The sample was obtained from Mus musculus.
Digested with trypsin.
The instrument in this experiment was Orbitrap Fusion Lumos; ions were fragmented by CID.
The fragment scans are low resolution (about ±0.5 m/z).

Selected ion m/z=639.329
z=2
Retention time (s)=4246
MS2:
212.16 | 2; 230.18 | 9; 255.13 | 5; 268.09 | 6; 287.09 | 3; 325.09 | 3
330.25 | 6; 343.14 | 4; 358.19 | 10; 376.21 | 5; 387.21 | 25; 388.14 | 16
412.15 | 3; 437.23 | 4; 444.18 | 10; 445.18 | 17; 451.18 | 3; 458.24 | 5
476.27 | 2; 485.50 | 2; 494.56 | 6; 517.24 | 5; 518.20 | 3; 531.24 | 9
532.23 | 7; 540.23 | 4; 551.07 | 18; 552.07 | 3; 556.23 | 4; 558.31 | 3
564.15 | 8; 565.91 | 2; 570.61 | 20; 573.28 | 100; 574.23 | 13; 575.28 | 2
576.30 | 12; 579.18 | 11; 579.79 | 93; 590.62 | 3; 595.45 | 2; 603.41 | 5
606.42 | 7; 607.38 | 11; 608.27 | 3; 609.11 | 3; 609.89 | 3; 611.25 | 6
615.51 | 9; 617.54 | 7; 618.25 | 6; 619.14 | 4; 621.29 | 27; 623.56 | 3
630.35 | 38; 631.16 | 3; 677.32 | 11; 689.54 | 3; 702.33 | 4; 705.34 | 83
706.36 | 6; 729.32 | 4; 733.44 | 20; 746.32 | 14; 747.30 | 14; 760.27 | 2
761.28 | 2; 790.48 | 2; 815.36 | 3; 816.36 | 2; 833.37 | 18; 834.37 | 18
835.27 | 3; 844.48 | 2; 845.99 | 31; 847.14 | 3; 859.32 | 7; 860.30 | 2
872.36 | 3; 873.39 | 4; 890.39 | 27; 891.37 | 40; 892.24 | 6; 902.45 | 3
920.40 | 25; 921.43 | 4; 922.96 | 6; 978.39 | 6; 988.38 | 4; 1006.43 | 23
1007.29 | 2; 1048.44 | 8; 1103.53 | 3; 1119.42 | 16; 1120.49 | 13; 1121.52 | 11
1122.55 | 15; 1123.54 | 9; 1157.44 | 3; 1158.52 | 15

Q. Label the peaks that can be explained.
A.
- 573.28: y5
- 705.34: b4
- 630.35: prec-H2O 2+
- 920.40: y8
- 1006.43: b7
- 833.37: y7
- 445.18: b2
- 574.23: y5 13C
- 576.30: b3
- 677.32: a4
- 358.19: b1
- 859.32: b6
- 706.36: b4 13C
- 330.25: a1
- 458.24: y4-H2O
- 255.13: y2-NH3
- 988.38: b7-H2O
- 556.23: y5-NH3
- 921.43: y8 13C
- 702.33: y6
- 1103.53: b8
- 815.36: y7-H2O
- 558.31: b3-H2O
- 902.45: y8-H2O
- 860.30: b6 13C
- 476.27: y4
- 1007.29: b7 13C

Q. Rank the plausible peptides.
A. (tmt)-QSMEPGFPR
P(correct): 0.99
Other contenders: none

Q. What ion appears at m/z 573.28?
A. The peak at m/z 573.28 comes from y5, that is, the last 5 residues (PGFPR), charge 1+.

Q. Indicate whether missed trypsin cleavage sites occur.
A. None.

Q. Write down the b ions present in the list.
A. b1, b2, b3, b4, b6, b7 and b8.